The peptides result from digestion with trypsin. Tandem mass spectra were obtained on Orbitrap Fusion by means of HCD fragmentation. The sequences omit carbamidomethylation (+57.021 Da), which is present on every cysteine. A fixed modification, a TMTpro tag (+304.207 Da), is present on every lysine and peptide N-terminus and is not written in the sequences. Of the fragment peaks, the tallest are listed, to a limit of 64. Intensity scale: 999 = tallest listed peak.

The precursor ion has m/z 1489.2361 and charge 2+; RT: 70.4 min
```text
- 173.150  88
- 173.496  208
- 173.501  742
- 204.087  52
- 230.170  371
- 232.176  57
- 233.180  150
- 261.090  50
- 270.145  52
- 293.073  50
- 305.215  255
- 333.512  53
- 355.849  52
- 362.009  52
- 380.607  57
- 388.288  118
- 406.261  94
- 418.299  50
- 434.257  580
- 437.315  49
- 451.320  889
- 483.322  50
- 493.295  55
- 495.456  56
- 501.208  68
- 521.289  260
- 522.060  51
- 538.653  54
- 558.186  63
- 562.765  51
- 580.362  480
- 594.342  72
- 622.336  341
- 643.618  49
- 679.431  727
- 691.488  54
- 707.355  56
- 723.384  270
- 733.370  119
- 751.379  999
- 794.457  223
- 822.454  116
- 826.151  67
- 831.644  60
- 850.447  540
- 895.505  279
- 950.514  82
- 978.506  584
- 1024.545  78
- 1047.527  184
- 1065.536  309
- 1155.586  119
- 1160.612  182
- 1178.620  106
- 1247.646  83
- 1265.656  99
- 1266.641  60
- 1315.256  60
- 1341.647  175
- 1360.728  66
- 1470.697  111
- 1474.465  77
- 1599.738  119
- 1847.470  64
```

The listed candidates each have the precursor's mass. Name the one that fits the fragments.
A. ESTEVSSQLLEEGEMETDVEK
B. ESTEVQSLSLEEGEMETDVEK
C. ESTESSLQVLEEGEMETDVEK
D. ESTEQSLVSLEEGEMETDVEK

Result: B, ESTEVQSLSLEEGEMETDVEK.

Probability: 0.99
Labelled peaks: 261.090: internal EM, 305.215: tag ion, 406.261: a1, 434.257: b1, 451.320: y1, 493.295: a2, 521.289: b2, 580.362: y2, 594.342: a3, 622.336: b3, 679.431: y3, 723.384: a4, 733.370: b4-H2O, 751.379: b4, 794.457: y4, 822.454: a5, 850.447: b5, 895.505: y5, 950.514: a6, 978.506: b6, 1024.545: y6, 1047.527: b7-H2O, 1065.536: b7, 1155.586: y7, 1160.612: b8-H2O, 1178.620: b8, 1247.646: b9-H2O, 1265.656: b9, 1341.647: y9, 1360.728: b10-H2O, 1470.697: y10, 1599.738: y11